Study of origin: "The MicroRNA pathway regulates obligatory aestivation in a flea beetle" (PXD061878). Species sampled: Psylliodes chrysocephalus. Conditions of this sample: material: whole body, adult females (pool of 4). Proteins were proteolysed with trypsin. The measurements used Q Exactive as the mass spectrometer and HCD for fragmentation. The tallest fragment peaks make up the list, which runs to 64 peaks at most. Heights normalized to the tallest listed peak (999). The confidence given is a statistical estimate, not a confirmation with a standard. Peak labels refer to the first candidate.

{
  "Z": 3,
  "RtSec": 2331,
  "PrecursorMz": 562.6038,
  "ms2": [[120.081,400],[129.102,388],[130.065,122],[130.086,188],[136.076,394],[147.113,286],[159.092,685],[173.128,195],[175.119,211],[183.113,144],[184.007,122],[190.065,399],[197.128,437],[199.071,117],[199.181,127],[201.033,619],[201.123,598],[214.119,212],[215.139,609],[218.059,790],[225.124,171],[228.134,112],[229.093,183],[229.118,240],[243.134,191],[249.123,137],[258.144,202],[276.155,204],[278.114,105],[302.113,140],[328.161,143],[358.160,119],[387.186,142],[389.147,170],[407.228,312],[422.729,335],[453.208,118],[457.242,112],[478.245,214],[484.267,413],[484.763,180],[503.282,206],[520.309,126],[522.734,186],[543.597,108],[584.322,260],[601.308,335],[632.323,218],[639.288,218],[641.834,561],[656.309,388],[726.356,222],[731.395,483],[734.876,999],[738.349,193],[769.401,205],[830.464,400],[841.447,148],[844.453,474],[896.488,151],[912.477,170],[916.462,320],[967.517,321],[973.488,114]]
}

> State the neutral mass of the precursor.
Neutral mass: 1684.790 Da; formula: (m/z − 1.00728) × 3.

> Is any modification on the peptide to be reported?
Yep: carbamidomethylation on C2.

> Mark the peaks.
129.102 is y1-H2O, 130.086 is y1-NH3, 147.113 is y1, 159.092 is imm(W), 173.128 is internal SL-CO, 183.113 is internal SL-H2O, 190.065 is a2, 201.123 is internal SL, 218.059 is b2, 228.134 is internal VQ, 229.118 is internal VE, 258.144 is y2-H2O, 276.155 is y2, 302.113 is internal WD, 387.186 is y3-NH3, 389.147 is internal WDS, 453.208 is internal DSLH, 484.267 is y8++, 503.282 is y4, 543.597 is y13+++, 584.322 is y10++, 632.323 is y5, 641.834 is y11++, 726.356 is y12-NH3++, 731.395 is y6, 734.876 is y12++, 830.464 is y7, 967.517 is y8

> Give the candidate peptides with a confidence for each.
GC[Carbamidomethyl]WDSLHVVEVQEK
Certainty: very strong, 99%